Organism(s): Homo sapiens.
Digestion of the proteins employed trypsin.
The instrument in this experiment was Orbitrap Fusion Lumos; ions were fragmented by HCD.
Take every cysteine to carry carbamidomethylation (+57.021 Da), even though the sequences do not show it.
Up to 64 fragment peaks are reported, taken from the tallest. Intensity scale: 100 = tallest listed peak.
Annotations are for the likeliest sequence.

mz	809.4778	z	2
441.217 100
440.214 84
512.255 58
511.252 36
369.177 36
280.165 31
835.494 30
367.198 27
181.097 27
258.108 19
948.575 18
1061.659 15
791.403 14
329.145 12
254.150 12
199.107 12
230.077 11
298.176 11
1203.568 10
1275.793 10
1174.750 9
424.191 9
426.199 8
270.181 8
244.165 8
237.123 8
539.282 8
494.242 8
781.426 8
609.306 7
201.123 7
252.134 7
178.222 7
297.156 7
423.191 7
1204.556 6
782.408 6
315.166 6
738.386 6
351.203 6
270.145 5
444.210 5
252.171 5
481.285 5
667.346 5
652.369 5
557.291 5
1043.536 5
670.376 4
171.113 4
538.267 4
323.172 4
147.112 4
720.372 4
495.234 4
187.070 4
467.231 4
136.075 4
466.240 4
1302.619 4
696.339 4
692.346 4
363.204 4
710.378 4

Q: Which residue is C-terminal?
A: Lysine, K.

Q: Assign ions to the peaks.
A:
imm(Y)	136.08
y1	147.11
b3	230.08
b5-H2O	426.20
b5	444.21
b6-H2O	539.28
b6	557.29
b7-H2O	652.37
b7	670.38
y7	835.49
y8	948.58
y9	1061.66
y10	1174.75
y11	1275.79

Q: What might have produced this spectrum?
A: DGGLTLLIPYLLTTK
Confidence: secure, 99%